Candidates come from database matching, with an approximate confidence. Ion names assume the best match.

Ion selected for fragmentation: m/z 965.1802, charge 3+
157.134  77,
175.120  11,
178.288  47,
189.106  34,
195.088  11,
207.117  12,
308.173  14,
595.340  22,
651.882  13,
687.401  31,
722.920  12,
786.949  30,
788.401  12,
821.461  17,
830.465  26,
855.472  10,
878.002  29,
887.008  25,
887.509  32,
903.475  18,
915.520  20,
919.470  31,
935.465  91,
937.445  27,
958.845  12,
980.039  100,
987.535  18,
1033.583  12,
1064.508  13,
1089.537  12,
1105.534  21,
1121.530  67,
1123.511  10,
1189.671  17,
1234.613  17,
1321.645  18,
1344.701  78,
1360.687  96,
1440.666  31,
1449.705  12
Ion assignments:
175.120 y1 +R
935.465 y8
1064.508 y9 +E
1121.530 y10 +G
1234.613 y11 +I
1321.645 y12 +S
1449.705 y13 +Q
195.088 b2 +GH
308.173 b3 +I
1033.583 b10
1189.671 b12 +GV
595.340 b12++
651.882 b13++ +I
687.401 b14++ +A
722.920 b15++ +A
786.949 b16++ +Q
830.465 b17++ +S
887.008 b18++ +I
915.520 b19++ +G
980.039 b20++ +E
903.475 b9-NH3
821.461 b17-H2O++
878.002 b18-H2O++
887.509 b18++ iso1
First choice: GHIINKGEAIGVIAAQSIGEPGTQLTM(diox)R [fair]
Neutral mass: 2892.519 Da

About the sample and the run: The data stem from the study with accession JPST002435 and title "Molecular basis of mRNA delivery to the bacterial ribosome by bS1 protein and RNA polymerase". The sample material stems from Escherichia coli. Sample details: fraction: peptide SEC fraction 6. Protease for the digest: trypsin. Setup: Orbitrap Fusion Lumos, HCD.